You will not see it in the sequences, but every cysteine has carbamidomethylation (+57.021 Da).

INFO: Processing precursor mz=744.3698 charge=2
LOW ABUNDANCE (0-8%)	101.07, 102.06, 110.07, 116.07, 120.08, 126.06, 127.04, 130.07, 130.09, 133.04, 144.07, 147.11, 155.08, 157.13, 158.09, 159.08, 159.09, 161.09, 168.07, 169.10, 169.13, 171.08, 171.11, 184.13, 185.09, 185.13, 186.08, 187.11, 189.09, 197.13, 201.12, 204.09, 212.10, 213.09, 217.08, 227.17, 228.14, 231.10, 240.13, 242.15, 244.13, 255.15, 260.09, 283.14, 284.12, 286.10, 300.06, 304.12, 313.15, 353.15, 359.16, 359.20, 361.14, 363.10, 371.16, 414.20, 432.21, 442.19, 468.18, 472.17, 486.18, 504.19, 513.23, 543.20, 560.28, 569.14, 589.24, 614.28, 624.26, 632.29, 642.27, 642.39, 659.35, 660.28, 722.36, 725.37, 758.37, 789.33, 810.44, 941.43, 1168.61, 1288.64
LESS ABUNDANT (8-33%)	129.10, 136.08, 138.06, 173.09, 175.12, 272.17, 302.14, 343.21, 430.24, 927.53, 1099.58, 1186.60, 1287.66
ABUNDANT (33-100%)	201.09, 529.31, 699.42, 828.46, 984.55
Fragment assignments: imm(E) = 102.06, y1-NH3 = 158.09, internal SA = 159.08, internal TS-CO = 161.09, internal AP = 169.10, internal TS-H2O = 171.08, internal GI = 171.11, a2 = 173.09, y1 = 175.12, internal VS = 187.11, internal TS = 189.09, b2 = 201.09, internal ET-H2O = 213.09, internal ET = 231.10, y2-NH3 = 255.15, internal SDG = 260.09, y2 = 272.17, b3-H2O = 284.12, internal TSD-H2O = 286.10, b3 = 302.14, internal TSD = 304.12, y3 = 343.21, internal SDGV = 359.16, internal TSDG = 361.14, b4-H2O = 371.16, y4 = 430.24, b5-H2O = 486.18, b5 = 504.19, y5 = 529.31, b6-H2O = 543.20, a7 = 632.29, b7-H2O = 642.27, y6 = 642.39, b7 = 660.28, y7 = 699.42, b8 = 789.33, y8 = 828.46, y9 = 927.53, b10-H2O = 941.43, y10 = 984.55, y11 = 1099.58, y12-H2O = 1168.61, y12 = 1186.60, y13 = 1287.66
Candidates:
  AETSDGVEGIVSAPR	0.99
Molecular formula: C61H102N18O25
Calculated monoisotopic mass: 1486.7264 Da
Error: -0.9 ppm
Share of listed intensity explained: 74%
Bond coverage: 13 of 14
Source protein: Uncharacterized protein (Tb07.27E10.260, Q57ZI4)
Protein positions: 795-809
Observed mass: 1486.725 Da
Residues the ladder does not order: A1-E2

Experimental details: Organism of origin: Trypanosoma brucei. Protease: trypsin. Mass spectrometer used: Q Exactive. Charge deconvolution was applied to those fragments whose charge was readable.